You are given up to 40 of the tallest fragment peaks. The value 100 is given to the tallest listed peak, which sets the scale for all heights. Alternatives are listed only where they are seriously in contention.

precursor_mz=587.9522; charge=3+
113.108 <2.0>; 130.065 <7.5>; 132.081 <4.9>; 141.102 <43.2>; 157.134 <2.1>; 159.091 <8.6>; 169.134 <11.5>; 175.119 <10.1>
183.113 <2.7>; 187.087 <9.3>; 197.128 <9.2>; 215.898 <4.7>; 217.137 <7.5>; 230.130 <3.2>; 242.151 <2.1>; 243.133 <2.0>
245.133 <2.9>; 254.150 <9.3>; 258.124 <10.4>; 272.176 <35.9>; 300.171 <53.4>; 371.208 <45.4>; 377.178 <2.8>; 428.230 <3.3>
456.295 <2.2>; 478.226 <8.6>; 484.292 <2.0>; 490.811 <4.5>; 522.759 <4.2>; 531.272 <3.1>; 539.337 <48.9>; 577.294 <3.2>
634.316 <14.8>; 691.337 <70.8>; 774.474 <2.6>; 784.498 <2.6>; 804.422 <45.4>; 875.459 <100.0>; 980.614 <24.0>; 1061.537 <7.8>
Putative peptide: MLLEFTDTSYEEKR
Confidence in the match: 0.60
Not ruled out: something unlisted [0.40]
Ion assignments:
175.119 → y1+
217.137 → a2+
245.133 → b2+
634.316 → b5+
Likely interfering peptide: IWALGGVTSDR/2 at m/z 587.81, with b2+ 300.171, b3+ 371.208, y3+ 377.178, y4+ 478.226, b4+ 484.292, y5+ 577.294, y7+ 691.337, y8+ 804.422, y9+ 875.459, y10+ 1061.537

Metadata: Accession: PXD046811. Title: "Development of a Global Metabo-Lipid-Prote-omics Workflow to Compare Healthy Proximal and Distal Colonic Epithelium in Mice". Sampled organism(s): Mus musculus. Sample conditions: genotype: wild type; health: healthy. The protein sample was treated with trypsin for digestion. For these measurements the instrument was Q Exactive HF-X and fragmentation was done by HCD.